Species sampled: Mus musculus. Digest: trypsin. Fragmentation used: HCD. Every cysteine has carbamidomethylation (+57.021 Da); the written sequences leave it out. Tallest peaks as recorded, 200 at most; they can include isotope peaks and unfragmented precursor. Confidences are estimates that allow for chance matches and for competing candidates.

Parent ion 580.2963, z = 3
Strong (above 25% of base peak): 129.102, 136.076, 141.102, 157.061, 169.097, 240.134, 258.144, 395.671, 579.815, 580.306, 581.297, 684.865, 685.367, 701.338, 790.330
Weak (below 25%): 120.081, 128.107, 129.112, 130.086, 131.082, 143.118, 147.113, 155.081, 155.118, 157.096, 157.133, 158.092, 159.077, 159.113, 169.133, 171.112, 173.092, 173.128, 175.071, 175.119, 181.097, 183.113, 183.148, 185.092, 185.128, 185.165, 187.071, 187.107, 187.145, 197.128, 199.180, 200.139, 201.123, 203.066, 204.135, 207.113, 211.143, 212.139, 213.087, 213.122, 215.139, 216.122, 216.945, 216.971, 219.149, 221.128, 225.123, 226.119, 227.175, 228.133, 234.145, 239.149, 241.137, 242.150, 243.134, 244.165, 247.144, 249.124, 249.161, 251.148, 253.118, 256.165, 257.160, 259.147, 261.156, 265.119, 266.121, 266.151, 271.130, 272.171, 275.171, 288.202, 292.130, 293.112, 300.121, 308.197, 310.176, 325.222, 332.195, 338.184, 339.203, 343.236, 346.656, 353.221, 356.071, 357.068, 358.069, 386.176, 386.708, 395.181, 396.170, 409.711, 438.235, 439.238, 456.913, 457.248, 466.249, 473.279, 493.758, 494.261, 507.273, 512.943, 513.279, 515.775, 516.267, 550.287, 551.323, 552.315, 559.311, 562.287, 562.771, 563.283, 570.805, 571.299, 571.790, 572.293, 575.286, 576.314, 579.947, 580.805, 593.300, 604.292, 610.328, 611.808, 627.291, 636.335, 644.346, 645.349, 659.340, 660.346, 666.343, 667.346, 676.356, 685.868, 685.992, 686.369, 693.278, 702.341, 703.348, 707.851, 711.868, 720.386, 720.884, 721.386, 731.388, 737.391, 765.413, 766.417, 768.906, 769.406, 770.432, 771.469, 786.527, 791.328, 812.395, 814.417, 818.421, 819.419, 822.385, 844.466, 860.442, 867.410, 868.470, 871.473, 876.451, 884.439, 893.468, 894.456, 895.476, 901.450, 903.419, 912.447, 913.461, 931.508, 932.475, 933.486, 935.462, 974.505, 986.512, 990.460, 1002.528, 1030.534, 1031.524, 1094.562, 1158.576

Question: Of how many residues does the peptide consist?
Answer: The peptide has 15 residues.

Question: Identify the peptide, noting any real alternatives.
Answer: SDPAPLQHQVDIYQK
ID confidence: high

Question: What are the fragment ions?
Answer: y1 +K (147.11), y2 +Q (275.17), y3 +Y (438.24), y4 +I (551.32), y5 +D (666.34), y6 +V (765.41), y7 +Q (893.47), y8 +H (1030.53), y8²⁺ (515.78), y9 +Q (1158.58), y10²⁺ +L (636.34), y11²⁺ +P (684.87), y12²⁺ +A (720.39), y13²⁺ +P (768.91), y13³⁺ (512.94), b2 +SD (203.07), b3 +P (300.12), y1-H2O (129.10), y1-NH3 (130.09), y2-H2O (257.16), y2-NH3 (258.14), y7-NH3 (876.45), y11-NH3²⁺ (676.36), y12-NH3²⁺ (711.87), b6-H2O (563.28), a2 (175.07), internal-PAP (266.15), internal-PLQ (339.20), internal-PAPLQH (644.35), Imm-Y (136.08), y2-NH3 isotope (259.15), y3 isotope (439.24), y13³⁺ isotope (513.28), y5 isotope (667.35), y11²⁺ isotope (685.37), y11²⁺ 2nd isotope (685.87), y11²⁺ 3rd isotope (686.37), y12²⁺ isotope (720.88), y12²⁺ 2nd isotope (721.39), y6 isotope (766.42), y13²⁺ isotope (769.41)